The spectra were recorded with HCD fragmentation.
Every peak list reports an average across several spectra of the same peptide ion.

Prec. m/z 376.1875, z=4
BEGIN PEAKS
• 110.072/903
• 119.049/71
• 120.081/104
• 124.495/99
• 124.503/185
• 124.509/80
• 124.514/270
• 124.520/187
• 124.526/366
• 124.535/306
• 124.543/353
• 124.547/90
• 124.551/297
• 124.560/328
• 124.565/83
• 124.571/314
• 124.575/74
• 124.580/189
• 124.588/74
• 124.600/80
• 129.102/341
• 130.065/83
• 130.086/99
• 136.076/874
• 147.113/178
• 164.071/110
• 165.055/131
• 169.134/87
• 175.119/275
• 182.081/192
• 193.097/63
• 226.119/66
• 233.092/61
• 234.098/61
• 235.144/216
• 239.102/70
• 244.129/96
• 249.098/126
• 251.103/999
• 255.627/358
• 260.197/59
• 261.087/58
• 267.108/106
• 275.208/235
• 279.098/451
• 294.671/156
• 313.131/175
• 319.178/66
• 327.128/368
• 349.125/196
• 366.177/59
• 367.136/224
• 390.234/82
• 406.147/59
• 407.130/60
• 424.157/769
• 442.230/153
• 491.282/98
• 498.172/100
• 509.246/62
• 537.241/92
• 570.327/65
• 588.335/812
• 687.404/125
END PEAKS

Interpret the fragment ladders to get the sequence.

For the precursor at m/z 376.1875 in charge state 4+, the neutral mass is 1500.721 Da.

y series, read from the C-terminus, beginning at water plus a proton (19.018):
y1 147.113: +128.095 = K
y2 275.208: +128.095 = K
y3 390.234: +115.026 = D
y4 491.282: +101.048 = T
y5 588.335: +97.053 = P
y6 687.404: +99.069 = V
End of the y ladder to MH+: 814.32 = unidentified residues

b ladder from the N-terminus, baseline proton = 1.007:
b 367.136: +366.129 = unidentified residues
b 424.157: +57.021 = G
b 537.241: +113.084 = L/I

b 537.241 plus y 687.404 differs from the neutral mass plus two protons by 278.09 = possibly D + Y, or F + M, or M + M(+15.99)

Partial sequence: [gap 366.129]GL[gap 278.09]VPTDKK. Mass does not tell L from I, so L stands for either.

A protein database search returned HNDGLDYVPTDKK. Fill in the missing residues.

HND accounts for the 366.129 gap (calc. 366.129).
DY accounts for the 278.09 gap (calc. 278.090).
Its calculated mass is 1500.721 Da, and the precursor gives 1500.721.

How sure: near certain
Peaks accounted for: y1 (147.113), y2 (275.208), y3 (390.234), y4 (491.282), y5 (588.335), y5++ (294.671), y6 (687.404), b3 (367.136), b4 (424.157), b5 (537.241), y1-H2O (129.102), y1-NH3 (130.086), y5-H2O (570.327), b2-H2O (234.098), b3-H2O (349.125), b4-H2O (406.147), b4-NH3 (407.130), a5 (509.246), internal PTDK (442.230), imm H (110.072), imm Y (136.076)